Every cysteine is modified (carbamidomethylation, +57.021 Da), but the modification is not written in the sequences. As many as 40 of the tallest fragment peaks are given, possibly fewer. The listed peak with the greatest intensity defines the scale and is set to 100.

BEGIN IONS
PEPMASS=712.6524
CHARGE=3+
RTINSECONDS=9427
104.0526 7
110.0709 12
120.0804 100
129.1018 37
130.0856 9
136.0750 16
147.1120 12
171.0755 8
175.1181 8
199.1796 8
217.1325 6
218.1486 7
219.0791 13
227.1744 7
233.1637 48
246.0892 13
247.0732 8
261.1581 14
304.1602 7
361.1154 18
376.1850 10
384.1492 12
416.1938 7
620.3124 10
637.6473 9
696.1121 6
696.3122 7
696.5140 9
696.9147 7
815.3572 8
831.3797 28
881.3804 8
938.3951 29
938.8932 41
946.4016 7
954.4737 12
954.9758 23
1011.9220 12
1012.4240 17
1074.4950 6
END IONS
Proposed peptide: LFDMNMFYKDPGNDETAK
Certainty: high, 99%
Also possible: none close
Mods: none
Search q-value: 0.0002
Organism: Brugia malayi
Residues whose order the peaks leave open: N5-Y8, P11-T16
Ions assigned: [(147.1120, "y1"), (218.1486, "y2"), (831.3797, "y8"), (416.1938, "y8(2+)"), (946.4016, "y9"), (1074.4950, "y10"), (815.3572, "y14(2+)"), (938.3951, "y16(2+)"), (1011.9220, "y17(2+)"), (261.1581, "b2"), (376.1850, "b3"), (129.1018, "y1-18"), (130.0856, "y1-17"), (233.1637, "a2"), (219.0791, "int DM-28"), (246.0892, "int MN"), (247.0732, "int DM"), (361.1154, "int DMN"), (384.1492, "int DPGN"), (104.0526, "M immonium"), (120.0804, "F immonium"), (136.0750, "Y immonium"), (938.8932, "y16(2+)+i"), (1012.4240, "y17(2+)+i")]

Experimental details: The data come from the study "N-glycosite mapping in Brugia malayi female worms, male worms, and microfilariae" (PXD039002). Species: Brugia malayi. Recorded for this sample: material: whole worms; time: adult male; treatment: PNGase F deglycosylation in 18O water; extract: total tryptic peptides (no enrichment). Peptides were generated by digestion with trypsin. Spectra were acquired on Q Exactive.